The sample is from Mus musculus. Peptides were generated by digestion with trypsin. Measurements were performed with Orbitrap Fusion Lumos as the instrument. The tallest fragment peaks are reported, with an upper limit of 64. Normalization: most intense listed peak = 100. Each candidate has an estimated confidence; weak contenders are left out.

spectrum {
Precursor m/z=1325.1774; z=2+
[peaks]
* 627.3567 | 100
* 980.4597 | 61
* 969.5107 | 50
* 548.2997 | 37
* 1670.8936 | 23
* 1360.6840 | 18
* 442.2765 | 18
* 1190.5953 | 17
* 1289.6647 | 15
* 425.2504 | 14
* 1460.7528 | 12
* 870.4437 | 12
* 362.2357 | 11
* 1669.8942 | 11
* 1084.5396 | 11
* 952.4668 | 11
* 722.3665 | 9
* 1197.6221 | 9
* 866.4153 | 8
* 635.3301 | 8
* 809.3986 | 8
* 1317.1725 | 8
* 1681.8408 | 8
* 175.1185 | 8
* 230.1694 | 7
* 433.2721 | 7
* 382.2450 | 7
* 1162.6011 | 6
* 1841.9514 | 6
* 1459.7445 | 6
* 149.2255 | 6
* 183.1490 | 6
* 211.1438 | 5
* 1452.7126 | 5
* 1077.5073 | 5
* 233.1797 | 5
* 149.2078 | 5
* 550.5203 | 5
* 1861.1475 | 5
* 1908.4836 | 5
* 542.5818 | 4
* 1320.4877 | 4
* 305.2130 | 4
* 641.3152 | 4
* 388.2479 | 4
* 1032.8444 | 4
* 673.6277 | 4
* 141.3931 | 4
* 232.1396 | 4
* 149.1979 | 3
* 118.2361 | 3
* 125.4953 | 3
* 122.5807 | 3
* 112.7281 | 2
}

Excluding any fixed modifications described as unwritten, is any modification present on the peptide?
Yes. What should be reported: a TMTpro tag on the N-terminus and deamidation on N3.

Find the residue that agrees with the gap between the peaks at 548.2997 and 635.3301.
The difference is 87.0304, which corresponds to serine (S), residue mass 87.0320.

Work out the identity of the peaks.
y6 (627.3567), b8 (980.4597), y10 (969.5107), b3 (548.2997), y13 (1360.6840), y4 (442.2765), b10 (1190.5953), b11 (1289.6647), y4-17 (425.2504), y9 (870.4437), b1 (362.2357), y16 (1669.8942), y11 (1084.5396), a8 (952.4668), b5 (722.3665), y12 (1197.6221), b7 (866.4153), b4 (635.3301), b6 (809.3986), y1 (175.1185), b2 (433.2721), a10 (1162.6011), y14 (1459.7445), PL-28 internal (183.1490), PL internal (211.1438), b9 (1077.5073), whole tag (305.2130), y2 (232.1396)

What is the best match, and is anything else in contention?
(tmtpro)-GAN(deam)SSSGNPLVYLDVGADGQPLGR [0.99]

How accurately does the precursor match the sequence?
The computed m/z is 1325.1756; the error is therefore +1.4 ppm.